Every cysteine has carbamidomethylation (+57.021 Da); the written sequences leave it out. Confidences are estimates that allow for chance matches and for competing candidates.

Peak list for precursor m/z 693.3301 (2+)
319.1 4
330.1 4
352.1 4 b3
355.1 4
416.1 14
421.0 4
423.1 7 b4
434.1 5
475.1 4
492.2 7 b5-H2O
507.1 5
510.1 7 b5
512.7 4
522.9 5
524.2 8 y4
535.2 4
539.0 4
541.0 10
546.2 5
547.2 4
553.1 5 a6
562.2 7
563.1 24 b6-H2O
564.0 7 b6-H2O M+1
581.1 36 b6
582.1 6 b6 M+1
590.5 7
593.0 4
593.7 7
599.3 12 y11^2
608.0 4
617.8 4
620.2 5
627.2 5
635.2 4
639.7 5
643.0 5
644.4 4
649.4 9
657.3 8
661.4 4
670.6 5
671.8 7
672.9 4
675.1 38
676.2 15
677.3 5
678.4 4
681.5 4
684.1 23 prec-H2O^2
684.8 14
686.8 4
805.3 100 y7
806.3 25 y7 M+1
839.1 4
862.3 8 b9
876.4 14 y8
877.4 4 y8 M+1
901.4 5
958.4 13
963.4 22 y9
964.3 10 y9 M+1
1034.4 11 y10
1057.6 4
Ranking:
* GMYASAPALDFSR	almost certain, 99%
Mods: none | Chemical formula: C61H92N16O19S | Mass error: +0.8 ppm | Backbone bonds with an ion: 6 of 12 | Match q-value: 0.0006 | Taxon: Escherichia coli | Precursor neutral mass: 1384.646 Da | Termini: one end was not made by the enzyme | Residues whose order the peaks leave open: G1-M2, P7-L9, D10-R13

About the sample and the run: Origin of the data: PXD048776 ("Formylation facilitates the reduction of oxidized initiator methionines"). Taxon: Escherichia coli. The study asks how formylation or acetylation of initiator methionines affects their oxidation and their enzymatic reduction by methionine sulfoxide reductases. These two runs appear to be in vitro assays of a formylated MobB N-terminal substrate reduced by MsrA or by MsrB. Conditions of this sample: method: C18 nanoLC, Orbitrap Fusion Lumos, positive mode, DDA CID. The protease used was trypsin. Acquired with CID fragmentation. The fragment scans are low resolution (about ±0.5 m/z).